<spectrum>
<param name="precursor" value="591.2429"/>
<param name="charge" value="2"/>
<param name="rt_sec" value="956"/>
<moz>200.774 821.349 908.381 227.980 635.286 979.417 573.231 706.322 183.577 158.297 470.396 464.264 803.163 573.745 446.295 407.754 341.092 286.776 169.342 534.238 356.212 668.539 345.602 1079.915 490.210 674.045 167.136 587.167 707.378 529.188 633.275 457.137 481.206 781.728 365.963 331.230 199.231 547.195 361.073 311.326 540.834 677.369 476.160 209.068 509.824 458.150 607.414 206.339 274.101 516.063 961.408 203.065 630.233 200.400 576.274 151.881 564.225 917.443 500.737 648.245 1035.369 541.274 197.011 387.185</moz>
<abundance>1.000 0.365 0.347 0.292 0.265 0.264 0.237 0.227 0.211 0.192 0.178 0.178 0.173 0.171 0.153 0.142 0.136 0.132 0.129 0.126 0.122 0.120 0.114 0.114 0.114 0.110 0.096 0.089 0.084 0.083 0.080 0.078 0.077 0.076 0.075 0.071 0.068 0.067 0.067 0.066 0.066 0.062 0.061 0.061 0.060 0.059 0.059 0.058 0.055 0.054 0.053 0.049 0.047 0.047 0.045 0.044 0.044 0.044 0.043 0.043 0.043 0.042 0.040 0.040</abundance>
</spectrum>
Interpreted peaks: 534.238 = y4; 635.286 = y5; 706.322 = y6; 821.349 = y7; 908.381 = y8; 979.417 = y9; 490.210 = y9 2+; 203.065 = b2; 274.101 = b3; 476.160 = b5; 547.195 = b6; 648.245 = b7; 1035.369 = b10; 387.185 = y3-H2O; 961.408 = y9-H2O; 481.206 = y9-H2O 2+; 458.150 = b5-H2O; 529.188 = b6-H2O; 630.233 = b7-H2O
Proposed sequence: SDASDATEEEK 0.99
PTMs: none
Elemental formula: C45H72N12O25
Calculated mass: 1180.4732 Da
Error: -1.6 ppm
Bonds covered: 7 of 10
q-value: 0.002
Precursor neutral mass: 1180.471 Da
Peptide ends: one end was not made by the enzyme

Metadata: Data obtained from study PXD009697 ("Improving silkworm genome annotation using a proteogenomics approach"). This sample is of Bombyx mori origin. The proteins were cleaved with trypsin. Instrument used: LTQ Orbitrap.